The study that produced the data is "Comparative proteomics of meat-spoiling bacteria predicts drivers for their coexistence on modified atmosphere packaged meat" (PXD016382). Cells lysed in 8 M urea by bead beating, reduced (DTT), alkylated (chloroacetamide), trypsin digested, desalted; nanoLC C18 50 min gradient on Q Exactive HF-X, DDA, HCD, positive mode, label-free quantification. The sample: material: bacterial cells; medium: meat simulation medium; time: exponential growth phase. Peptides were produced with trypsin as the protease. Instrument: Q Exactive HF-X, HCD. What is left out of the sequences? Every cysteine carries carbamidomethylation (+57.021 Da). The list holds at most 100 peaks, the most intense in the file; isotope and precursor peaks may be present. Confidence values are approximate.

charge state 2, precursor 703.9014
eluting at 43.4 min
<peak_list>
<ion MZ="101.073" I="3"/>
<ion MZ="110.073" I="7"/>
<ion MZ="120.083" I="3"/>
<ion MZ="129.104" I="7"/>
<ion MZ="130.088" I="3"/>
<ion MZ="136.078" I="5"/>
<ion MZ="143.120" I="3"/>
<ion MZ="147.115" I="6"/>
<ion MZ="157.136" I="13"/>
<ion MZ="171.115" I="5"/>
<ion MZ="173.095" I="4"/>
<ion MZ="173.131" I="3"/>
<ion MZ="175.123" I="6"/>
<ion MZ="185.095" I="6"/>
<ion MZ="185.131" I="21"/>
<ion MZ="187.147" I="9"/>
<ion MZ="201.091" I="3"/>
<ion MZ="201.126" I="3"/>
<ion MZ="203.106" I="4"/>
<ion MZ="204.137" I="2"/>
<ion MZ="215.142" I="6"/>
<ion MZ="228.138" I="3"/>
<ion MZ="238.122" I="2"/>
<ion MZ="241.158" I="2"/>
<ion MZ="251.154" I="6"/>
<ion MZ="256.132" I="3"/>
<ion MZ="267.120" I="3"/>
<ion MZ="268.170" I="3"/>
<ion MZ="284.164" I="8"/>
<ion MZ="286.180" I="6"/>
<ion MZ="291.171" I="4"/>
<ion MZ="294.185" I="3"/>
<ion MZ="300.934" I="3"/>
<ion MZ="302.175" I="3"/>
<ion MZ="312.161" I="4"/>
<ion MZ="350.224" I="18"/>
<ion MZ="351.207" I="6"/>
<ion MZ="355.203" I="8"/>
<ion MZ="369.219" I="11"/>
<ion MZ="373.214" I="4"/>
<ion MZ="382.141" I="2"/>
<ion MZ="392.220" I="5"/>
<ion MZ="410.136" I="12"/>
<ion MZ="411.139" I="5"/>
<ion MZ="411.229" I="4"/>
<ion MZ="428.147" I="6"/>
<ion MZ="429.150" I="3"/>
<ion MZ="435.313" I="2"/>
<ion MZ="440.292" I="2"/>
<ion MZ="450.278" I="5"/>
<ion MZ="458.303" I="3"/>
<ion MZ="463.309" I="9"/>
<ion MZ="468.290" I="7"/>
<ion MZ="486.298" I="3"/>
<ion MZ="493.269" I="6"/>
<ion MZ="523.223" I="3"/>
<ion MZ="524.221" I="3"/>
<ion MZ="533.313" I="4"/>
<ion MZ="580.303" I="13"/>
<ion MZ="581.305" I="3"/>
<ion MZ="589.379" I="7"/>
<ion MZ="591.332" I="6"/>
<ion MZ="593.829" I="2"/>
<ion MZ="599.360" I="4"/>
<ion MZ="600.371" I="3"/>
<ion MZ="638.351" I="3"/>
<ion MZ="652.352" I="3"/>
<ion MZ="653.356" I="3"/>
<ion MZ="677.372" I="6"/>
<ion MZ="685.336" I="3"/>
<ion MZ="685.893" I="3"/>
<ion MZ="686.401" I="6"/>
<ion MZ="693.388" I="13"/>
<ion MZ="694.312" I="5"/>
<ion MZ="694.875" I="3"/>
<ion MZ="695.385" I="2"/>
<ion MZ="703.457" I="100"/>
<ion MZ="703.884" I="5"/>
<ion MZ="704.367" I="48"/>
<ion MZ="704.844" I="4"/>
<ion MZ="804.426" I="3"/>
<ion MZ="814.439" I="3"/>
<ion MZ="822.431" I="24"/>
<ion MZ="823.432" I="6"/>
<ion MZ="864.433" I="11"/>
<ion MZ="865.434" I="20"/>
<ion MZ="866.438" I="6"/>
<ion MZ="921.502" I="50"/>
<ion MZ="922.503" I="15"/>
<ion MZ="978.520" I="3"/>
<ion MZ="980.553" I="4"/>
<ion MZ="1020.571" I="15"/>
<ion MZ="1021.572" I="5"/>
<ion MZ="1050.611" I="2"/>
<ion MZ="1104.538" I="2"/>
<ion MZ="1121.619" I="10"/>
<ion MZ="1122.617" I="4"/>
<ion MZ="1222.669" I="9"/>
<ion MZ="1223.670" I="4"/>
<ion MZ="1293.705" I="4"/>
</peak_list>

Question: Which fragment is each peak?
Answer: y_1 +K 147.115, y_3 +GS 291.171, y_4 +T 392.220, y_5 +T 493.269, y_6 +S 580.303, y_7 +L 693.388, y_8 +E 822.431, y_9 +V 921.502, y_10 +V 1020.571, y_11 +T 1121.619, y_12 +T 1222.669, y_13 +A 1293.705, b_2 +IA 185.131, b_3 +T 286.180, b_5 +TV 486.298, y_1-H2O 129.104, y_1-NH3 130.088, y_8-H2O 804.426, y_13-H2O++ 638.351, b_3-H2O 268.170, b_4-H2O 369.219, b_5-H2O 468.290, a_2 157.136, a_5 458.303, internal AT 173.095, internal TV-CO 173.131, internal TT-H2O 185.095, internal TV 201.126, internal TT 203.106, internal TTV-H2O 284.164, internal TTV 302.175, internal ATTV 373.214, y_6 13C 581.305, y_8 13C 823.432, y_9 13C 922.503, y_10 13C 1021.572, y_11 13C 1122.617, y_12 13C 1223.670

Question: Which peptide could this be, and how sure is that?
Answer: IATTVVELSTTGSK 0.99

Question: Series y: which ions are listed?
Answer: y1, y3, y4, y5, y6, y7, y8, y9, y10, y11, y12 and y13.

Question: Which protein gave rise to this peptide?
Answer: ABC-F family ATP-binding cassette domain-containing protein (MX635_07850, A0AAW8RDK3, Carnobacterium divergens), residues 510 to 523.